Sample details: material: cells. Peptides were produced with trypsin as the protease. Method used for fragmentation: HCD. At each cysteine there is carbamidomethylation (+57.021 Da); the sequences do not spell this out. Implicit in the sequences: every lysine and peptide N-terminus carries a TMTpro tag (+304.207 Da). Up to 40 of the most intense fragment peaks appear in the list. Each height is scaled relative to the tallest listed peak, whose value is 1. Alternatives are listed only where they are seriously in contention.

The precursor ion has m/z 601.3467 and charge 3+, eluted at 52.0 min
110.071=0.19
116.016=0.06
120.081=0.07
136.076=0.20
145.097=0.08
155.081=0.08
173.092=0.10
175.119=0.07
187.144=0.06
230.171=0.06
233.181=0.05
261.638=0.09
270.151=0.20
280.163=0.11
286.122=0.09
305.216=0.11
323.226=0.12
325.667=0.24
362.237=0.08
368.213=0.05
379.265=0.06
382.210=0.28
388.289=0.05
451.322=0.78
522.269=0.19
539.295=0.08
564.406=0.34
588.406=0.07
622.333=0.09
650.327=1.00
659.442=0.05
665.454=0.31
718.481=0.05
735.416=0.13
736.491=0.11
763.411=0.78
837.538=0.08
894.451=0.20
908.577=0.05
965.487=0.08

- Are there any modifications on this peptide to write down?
  No modification to report.

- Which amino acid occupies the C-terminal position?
  Lysine (K).

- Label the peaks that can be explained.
  145.097 (int. AT-CO), 155.081 (int. AT-H2O), 173.092 (int. AT), 305.216 (intact tag), 362.237 (b1), 451.322 (y1), 522.269 (b2), 564.406 (y2), 622.333 (a3), 650.327 (b3), 665.454 (y3), 718.481 (y4-H2O), 735.416 (a4), 736.491 (y4), 763.411 (b4), 837.538 (y5), 894.451 (b5), 908.577 (y6), 965.487 (b6)

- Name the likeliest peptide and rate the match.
  GCQLMATATLK, 99%

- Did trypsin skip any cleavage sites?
  Zero.

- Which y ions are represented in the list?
  y1, y2, y3, y4, y5 and y6.

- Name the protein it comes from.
  Serine/threonine-protein kinase MRCK beta (CDC42BPB, Q9Y5S2), residues 1327 to 1337.

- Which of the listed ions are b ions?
  b1, b2, b3, b4, b5 and b6.